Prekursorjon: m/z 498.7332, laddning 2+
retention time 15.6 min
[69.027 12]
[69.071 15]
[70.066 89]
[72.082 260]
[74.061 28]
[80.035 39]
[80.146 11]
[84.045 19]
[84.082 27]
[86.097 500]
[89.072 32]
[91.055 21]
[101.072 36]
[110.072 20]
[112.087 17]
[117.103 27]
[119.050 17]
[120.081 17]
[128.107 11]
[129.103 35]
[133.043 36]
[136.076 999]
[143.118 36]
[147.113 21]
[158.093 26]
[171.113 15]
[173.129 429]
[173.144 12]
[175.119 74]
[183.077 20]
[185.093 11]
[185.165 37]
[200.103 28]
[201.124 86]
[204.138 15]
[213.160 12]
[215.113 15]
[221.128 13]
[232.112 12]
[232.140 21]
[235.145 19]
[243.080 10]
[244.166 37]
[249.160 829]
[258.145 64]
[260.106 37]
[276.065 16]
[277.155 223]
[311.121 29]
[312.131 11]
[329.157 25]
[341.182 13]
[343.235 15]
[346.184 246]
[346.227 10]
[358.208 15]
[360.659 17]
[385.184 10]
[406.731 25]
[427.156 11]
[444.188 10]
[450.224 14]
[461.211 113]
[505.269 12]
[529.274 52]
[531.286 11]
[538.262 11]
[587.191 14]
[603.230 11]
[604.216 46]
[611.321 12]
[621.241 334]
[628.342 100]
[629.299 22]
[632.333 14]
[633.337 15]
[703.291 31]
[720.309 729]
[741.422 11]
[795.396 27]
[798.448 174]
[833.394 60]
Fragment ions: y1 175.119, y2 232.140, y3 346.184, y4 461.211, y5 621.241, y5²⁺ 311.121, y6 720.309, y6²⁺ 360.659, y7 833.394, b2 277.155, y1-NH3 158.093, y2-NH3 215.113, y3-NH3 329.157, y4-NH3 444.188, y5-H2O 603.230, y5-NH3 604.216, b3-H2O 358.208, a2 249.160, int(IV-CO) 185.165, int(IV) 213.160, int(VC(cam)-CO) 232.112, int(VC(cam)) 260.106, int(C(cam)D) 276.065, imm. V 72.082, imm. L/I 86.097, imm. R-NH3 112.087, imm. C(cam) 133.043, imm. Y 136.076
Likeliest peptide: YIVC(cam)DNGR, 99%
Mass error: +2.4 ppm; Backbone bonds with an ion: 7 of 7; Cleavage: one end was not made by the enzyme; Order not fixed by the main ion series: none

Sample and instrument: Apparently 1 µg total protein injected on a Q Exactive with a 12 cm column at room temperature; acetic acid may have been used in extraction. Peptides were generated by digestion with trypsin. Frag. method: HCD.